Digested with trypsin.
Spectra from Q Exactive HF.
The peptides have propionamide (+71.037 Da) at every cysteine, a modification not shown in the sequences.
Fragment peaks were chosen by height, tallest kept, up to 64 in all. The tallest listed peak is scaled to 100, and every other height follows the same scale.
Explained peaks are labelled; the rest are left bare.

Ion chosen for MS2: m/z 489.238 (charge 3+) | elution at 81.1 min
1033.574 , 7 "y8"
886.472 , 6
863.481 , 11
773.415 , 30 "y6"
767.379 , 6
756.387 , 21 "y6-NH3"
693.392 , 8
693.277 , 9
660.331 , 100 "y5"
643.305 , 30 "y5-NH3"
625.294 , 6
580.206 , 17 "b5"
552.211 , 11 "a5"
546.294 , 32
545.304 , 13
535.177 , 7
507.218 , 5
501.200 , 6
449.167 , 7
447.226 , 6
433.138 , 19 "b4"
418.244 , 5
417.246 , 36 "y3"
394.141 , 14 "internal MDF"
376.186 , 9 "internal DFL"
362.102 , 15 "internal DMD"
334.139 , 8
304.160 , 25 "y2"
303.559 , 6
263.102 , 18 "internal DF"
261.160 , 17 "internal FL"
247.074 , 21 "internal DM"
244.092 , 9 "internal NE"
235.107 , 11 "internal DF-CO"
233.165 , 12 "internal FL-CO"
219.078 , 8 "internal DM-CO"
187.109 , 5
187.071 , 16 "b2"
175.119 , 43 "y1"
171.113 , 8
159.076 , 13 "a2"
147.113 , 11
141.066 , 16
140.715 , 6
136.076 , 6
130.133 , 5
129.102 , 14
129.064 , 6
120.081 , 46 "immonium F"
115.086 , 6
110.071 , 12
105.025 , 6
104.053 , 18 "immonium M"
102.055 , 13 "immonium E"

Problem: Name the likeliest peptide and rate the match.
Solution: ADMDFLLNELER
Confidence: 99%
Could also be: none close

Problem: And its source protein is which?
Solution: Cysteine sulfinic acid decarboxylase (CSAD, A0AAA9T8U5), residues 497 to 508.

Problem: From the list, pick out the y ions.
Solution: y1, y2, y3, y5, y6 and y8.

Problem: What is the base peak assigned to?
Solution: The m/z 660.331 peak is y5, meaning the last 5 residues (NELER), charge 1+.

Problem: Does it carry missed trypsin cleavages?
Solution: No.